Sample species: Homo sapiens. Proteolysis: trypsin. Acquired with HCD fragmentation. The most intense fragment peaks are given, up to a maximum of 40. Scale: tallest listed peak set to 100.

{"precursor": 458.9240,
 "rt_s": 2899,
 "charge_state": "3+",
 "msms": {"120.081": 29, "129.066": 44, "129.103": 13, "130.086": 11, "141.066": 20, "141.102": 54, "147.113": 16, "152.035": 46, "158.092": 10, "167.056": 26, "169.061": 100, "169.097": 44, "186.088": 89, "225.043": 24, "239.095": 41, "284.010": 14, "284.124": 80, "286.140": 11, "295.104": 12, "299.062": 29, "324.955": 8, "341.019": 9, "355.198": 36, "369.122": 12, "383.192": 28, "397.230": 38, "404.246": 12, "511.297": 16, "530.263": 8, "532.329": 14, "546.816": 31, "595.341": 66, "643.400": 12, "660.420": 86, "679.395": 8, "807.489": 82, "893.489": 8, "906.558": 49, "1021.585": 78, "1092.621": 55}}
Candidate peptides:
- GQPADVFPRLFK (almost certain)
Modifications: none
Elemental formula: C65H99N17O16
Matched intensity: 73%
Cleavages seen: 7 of 11
Order not shown by the fragments: G1-Q2, P8-F11
Annotation: 169.061 = b2-NH3+; 186.088 = b2+; 660.420 = y5+; 807.489 = y6+; 284.124 = internal-PAD; 1021.585 = y8+; 595.341 = y10++; 1092.621 = y9+; 141.102 = internal-PA-CO; 906.558 = y7+; 169.097 = internal-PA; 397.230 = y10+++; 546.816 = y9++; 120.081 = immonium F; 383.192 = internal-PADV; 147.113 = y1+; 511.297 = y8++; 129.103 = y1-H2O+; 404.246 = y6++; 286.140 = internal-ADV; 130.086 = y1-NH3+; 158.092 = a2+; 530.263 = internal-PADVF